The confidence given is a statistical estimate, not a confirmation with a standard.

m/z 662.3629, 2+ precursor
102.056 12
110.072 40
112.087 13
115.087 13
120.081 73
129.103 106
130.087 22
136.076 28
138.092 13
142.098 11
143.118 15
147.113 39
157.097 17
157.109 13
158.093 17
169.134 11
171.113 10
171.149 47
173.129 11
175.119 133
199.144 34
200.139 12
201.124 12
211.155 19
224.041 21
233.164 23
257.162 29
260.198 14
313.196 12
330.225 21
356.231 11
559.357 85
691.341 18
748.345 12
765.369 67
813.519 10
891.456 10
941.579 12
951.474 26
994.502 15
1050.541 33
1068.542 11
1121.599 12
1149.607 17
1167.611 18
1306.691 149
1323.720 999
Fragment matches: 175.119 -> y1 +R, 559.357 -> y5, 1068.542 -> y9, 1167.611 -> y10 +V, 313.196 -> b3 +RVG, 765.369 -> b6 +W[Trp->Kynurenin]FD, 951.474 -> b8 +SV, 1050.541 -> b9 +V, 1149.607 -> b10 +V, 157.109 -> y1-H2O, 158.093 -> y1-NH3, 257.162 -> y2-NH3, 356.231 -> y3-NH3, 994.502 -> y8-NH3, 748.345 -> b6-NH3, 1323.720 -> precursor, 112.087 -> immonium R-NH3, 120.081 -> immonium F
Interpretation: RVGW[Trp->Kynurenin]FDSVVVR
Probability correct: 85%
Other contenders: n/a
Mods: oxidation to kynurenine on W4; Formula: C60H94N18O16; Calculated mass: 1322.7095 Da; Mass error: +1.3 ppm; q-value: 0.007; Protein's organism: Bacillus subtilis; Measured neutral mass: 1322.711 Da

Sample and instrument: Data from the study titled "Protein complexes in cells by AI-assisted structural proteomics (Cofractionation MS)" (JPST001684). The sample was sourced from Bacillus subtilis subsp. subtilis str. 168. Sample conditions: strain: 168. The digesting enzyme was trypsin. MS instrument: Q Exactive.